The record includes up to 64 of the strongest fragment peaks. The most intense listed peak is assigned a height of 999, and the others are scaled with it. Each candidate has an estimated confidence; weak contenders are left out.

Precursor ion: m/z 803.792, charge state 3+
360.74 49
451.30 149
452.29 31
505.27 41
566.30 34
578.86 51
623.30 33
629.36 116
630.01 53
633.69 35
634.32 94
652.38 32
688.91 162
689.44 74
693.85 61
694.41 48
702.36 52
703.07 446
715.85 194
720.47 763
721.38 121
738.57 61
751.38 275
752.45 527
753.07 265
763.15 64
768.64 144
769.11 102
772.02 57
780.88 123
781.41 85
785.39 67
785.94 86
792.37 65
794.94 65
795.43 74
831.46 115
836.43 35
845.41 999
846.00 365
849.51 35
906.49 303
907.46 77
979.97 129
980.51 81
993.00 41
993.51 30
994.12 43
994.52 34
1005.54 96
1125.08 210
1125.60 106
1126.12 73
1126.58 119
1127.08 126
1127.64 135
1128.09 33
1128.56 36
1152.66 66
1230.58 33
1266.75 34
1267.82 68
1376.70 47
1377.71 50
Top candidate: [+304.2071]-K[+304.2071]GSQFTFVGEPGDK[+304.2071]
Probability: 99%
Chemical formula: C91[13C]21H176N20[15N]6O31
Matched intensity: 53%
Cleavages seen: 10 of 13
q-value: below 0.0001
Protein: Carbamoyl phosphate synthase large chain (carB, A0A291Q485)
Organism: Streptomyces formicae
Neutral mass: 2408.354 Da
Explained peaks:
360.74: y4 2+
451.30: y1
452.29: y1 13C
505.27: b4 2+
566.30: y2
578.86: b5 2+
623.30: y3
629.36: b6 2+
702.36: y4-H2O
703.07: b7 2+
720.47: y4
721.38: y4 13C
752.45: b8 2+
780.88: b9 2+
831.46: y5-H2O
845.41: b10 2+
849.51: y5
906.49: y6
907.46: y6 13C
979.97: b13 2+
1005.54: y7
1152.66: y8

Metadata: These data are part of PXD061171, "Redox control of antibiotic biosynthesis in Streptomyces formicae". Sample species: Streptomyces formicae. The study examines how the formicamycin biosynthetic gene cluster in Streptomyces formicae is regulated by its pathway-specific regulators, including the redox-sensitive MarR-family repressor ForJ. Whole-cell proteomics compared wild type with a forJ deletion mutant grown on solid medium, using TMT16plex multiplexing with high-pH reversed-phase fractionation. Experimental condition: material: whole-cell biomass; medium: SFM agar; time: 5 days growth. Enzyme: trypsin. Mass spectrometer Orbitrap Eclipse, fragmentation CID. Fragment tolerance: 0.5 m/z.